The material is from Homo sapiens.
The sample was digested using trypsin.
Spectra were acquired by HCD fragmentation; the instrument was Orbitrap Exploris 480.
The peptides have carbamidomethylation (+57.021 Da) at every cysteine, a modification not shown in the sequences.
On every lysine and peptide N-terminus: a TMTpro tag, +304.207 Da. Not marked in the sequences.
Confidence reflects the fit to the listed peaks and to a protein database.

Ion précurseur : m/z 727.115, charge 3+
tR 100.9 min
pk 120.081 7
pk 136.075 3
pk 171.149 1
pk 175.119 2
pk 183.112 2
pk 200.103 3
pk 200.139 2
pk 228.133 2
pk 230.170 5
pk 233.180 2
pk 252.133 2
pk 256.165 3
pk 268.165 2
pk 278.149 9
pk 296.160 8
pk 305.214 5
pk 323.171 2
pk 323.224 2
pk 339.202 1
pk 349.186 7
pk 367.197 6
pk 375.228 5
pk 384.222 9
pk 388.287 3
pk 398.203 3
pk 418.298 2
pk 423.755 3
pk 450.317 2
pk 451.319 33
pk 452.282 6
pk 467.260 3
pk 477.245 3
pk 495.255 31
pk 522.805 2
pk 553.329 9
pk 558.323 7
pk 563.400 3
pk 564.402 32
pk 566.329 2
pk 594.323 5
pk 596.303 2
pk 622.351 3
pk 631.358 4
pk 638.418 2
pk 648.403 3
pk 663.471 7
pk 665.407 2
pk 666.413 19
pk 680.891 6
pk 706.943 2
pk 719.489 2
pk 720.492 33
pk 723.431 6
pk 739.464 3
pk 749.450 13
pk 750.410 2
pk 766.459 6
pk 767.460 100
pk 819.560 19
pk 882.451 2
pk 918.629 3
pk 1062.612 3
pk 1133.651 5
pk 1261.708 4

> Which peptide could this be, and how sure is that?
FTITPPTAQVVGVLK (99%)

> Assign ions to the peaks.
y1 451.319 | y2 564.402 | y3 663.471 | y4 720.492 | y5 819.560 | y6 918.629 | y11²⁺ 706.943 | b1 452.282 | b2 553.329 | b3 666.413 | b4 767.460 | b7 1062.612 | b8 1133.651 | b9 1261.708 | b3-H2O 648.403 | b4-H2O 749.450 | a3 638.418 | a4 739.464 | int(AQ) 200.103 | int(QV-CO) 200.139 | int(QV) 228.133 | int(VVG) 256.165 | int(TPP-H2O) 278.149 | int(TPP) 296.160 | int(PPTA) 367.197 | int(QVVG) 384.222 | int(PTAQ) 398.203 | int(PPTAQ) 495.255 | int(PPTAQV) 594.323 | immonium F 120.081 | intact tag 305.214

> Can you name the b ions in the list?
b1, b2, b3, b4, b7, b8 and b9.

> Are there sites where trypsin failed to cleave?
No, none.

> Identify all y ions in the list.
y1, y2, y3, y4, y5, y6 and y11.

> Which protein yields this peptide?
F-actin-capping protein subunit alpha-1 (CAPZA1, P52907), residues 179 to 193.